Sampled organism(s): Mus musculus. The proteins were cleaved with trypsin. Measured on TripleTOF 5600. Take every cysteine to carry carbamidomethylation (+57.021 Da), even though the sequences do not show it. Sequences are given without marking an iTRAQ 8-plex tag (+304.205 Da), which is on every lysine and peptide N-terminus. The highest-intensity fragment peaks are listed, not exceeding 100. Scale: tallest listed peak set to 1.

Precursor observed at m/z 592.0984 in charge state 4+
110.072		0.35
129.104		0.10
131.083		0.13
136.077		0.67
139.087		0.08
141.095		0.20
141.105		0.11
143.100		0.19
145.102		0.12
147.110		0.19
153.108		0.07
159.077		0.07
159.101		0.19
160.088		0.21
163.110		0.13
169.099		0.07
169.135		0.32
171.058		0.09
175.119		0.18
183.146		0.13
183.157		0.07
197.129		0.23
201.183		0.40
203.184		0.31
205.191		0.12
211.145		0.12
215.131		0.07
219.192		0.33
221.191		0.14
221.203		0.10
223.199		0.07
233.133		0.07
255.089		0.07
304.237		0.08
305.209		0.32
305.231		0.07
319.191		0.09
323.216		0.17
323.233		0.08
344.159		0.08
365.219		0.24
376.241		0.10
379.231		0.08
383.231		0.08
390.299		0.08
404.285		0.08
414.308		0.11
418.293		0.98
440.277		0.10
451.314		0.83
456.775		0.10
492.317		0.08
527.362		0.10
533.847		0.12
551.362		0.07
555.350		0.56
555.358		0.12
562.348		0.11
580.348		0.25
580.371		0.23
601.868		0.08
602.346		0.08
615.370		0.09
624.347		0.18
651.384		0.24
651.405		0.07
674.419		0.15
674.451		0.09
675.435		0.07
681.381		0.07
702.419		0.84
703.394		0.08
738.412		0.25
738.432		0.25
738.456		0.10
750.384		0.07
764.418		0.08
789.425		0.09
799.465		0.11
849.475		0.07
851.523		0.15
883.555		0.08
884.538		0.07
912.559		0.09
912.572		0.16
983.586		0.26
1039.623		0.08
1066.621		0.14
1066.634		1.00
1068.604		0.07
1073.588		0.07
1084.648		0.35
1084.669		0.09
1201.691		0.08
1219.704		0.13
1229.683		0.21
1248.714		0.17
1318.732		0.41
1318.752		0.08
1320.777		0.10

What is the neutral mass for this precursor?
2364.364 Da, which is the difference m/z − 1.00728 multiplied by 4.

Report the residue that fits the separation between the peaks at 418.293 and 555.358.
gap=137.065; residue=histidine (H); residue mass=137.059

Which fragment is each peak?
451.314,y1 +K
580.371,y2 +E
651.405,y3 +A
738.432,y4 +S
851.523,y5 +I
418.293,b1 +I
555.358,b2 +H
702.419,b3 +F
799.465,b4 +P
912.559,b5 +L
983.586,b6 +A
1084.648,b7 +T
624.347,b8++ +Y
1318.752,b9 +A
562.348,y2-H2O
1066.634,b7-H2O
1229.683,b8-H2O
390.299,a1
527.362,a2
674.419,a3
131.083,int. SA-CO
159.077,int. SA
169.099,int. AP
169.135,int. PV-CO
197.129,int. PV
211.145,int. PL
383.231,int. PLAT
110.072,imm(H)
136.077,imm(Y)

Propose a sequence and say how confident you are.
{"IHFPLATYAPVISAEK": "99%"}

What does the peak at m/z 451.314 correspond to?
What appears at m/z 451.314 is y1, namely the last residue (K), charge 1+.

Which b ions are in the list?
b1, b2, b3, b4, b5, b6, b7, b8 and b9.

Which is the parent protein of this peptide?
Tubulin alpha-1A chain (Tuba1a, P68369), residues 265 to 280 (not unique: other genes encoding it, 6).

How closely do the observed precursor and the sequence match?
Using the theoretical m/z of 592.0989, one obtains an error of -0.9 ppm.